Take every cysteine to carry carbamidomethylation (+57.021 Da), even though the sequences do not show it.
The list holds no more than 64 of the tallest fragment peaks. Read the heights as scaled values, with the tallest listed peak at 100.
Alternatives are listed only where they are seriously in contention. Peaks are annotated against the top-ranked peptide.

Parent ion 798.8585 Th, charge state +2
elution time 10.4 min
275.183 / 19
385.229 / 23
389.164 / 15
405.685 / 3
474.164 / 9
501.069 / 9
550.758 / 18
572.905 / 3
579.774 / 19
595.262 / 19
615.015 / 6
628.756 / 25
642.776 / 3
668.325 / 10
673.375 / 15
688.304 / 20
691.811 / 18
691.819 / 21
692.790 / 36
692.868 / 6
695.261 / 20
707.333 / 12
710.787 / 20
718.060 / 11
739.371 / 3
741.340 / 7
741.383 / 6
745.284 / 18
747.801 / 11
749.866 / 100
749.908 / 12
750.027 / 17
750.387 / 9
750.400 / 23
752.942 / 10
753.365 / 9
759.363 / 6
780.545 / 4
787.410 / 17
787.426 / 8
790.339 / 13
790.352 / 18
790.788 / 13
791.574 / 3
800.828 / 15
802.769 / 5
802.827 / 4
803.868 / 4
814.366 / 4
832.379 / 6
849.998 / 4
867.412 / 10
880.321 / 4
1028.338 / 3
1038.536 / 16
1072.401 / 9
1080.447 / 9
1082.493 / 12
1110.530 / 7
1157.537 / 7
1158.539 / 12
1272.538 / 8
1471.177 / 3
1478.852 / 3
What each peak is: 749.866 -> precursor-H3PO4²⁺ | 692.790 -> y11²⁺ | 695.261 -> b6 | 550.758 -> y9-H3PO4²⁺ | 787.410 -> y6 | 673.375 -> y5 | 790.339 -> precursor-NH3²⁺ | 1080.447 -> b9 | 1157.537 -> y10-H3PO4
Matches:
1. LVEGES[Phospho]DNRNQQK - near certain
Mods: phosphorylation on S6 | Calculated mass: 1595.6941 Da | Precursor error: +5.2 ppm | Explained intensity: 29% | Backbone bonds with an ion: 5 of 12 | Species: Homo sapiens | Observed mass: 1595.702 Da

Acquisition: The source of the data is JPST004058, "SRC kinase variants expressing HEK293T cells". Species: Homo sapiens. Experimental condition: strain: HEK293T; material: cell lysate; extract: TiO2 phosphopeptide enrichment. Proteins were proteolysed with trypsin.